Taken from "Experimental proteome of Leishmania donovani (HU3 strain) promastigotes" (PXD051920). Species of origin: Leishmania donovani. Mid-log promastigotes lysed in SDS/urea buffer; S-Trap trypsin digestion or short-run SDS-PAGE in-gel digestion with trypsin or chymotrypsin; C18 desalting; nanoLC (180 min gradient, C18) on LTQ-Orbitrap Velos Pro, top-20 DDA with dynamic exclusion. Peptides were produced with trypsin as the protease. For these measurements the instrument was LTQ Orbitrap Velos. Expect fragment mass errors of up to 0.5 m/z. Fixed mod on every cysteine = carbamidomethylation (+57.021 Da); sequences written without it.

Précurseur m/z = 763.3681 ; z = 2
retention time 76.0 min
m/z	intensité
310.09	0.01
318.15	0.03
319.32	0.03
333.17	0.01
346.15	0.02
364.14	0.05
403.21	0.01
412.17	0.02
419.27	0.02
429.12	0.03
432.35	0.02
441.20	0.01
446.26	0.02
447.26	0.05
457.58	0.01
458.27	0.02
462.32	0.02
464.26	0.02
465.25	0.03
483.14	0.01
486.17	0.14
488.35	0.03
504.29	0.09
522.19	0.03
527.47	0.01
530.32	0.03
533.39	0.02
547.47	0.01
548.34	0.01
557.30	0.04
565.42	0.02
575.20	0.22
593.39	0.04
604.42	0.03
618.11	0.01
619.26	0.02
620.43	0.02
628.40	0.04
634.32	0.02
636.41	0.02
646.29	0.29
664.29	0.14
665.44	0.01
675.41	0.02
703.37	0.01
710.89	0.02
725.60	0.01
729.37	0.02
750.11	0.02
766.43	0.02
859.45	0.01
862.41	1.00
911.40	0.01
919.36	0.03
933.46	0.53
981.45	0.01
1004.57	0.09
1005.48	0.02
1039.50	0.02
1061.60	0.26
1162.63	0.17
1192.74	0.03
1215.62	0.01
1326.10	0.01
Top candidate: EAYTGAAPMTAESVK (99%)
Elemental formula: C65H104N16O24S; Theoretical neutral mass: 1524.7130 Da; Precursor mass error: +5.7 ppm; Explained intensity: 76%; Bonds covered: 7 of 14; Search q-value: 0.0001; Precursor neutral mass: 1524.722 Da; Residues the ladder does not order: E1-Y3, P8-T10, E12-K15
Peak annotations:
462.32: y(4)
533.39: y(5)
862.41: y(8)
933.46: y(9)
1004.57: y(10)
1061.60: y(11)
1162.63: y(12)
364.14: b(3)
465.25: b(4)
522.19: b(5)
593.39: b(6)
664.29: b(7)
346.15: b(3)-H2O
447.26: b(4)-H2O
504.29: b(5)-H2O
575.20: b(6)-H2O
646.29: b(7)-H2O
565.42: a(6)
665.44: b(7) iso1
1005.48: y(10) iso1